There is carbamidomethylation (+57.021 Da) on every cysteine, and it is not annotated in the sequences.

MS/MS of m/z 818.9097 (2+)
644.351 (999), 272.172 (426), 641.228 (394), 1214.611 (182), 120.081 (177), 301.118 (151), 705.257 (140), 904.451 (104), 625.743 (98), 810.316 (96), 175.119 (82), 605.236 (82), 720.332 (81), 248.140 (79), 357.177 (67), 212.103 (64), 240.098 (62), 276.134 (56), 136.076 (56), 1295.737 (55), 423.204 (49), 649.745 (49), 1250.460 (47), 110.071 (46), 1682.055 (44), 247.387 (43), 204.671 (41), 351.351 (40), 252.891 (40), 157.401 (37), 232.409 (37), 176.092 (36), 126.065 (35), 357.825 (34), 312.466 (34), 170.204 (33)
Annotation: y1 at 175.119, y2 at 272.172, y6 at 720.332, y8 at 904.451, y11 at 1214.611, b2 at 276.134, b3 at 423.204, a2 at 248.140, imm(F) at 120.081
Possible sequences: {"QFFPNVAIGFEDPR": "90%"}
Chemical formula: C77H109N19O21 | Monoisotopic mass: 1635.8045 Da | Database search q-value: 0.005 | Observed mass: 1635.805 Da | Stretches of unproven order: Q1-F2, P4-V6, A7-I8, G9-D12

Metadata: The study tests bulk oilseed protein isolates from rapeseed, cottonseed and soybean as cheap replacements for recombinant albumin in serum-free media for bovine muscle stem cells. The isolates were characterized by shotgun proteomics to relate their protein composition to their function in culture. Conditions of this sample: organism: Brassica napus; material: rapeseed protein isolate; extract: alkaline extraction, acid precipitation, soluble at pH 7.2, ultrafiltration 3 kDa. Enzyme used for proteolysis: trypsin. Instrument = Orbitrap Exploris 480; fragmentation = HCD.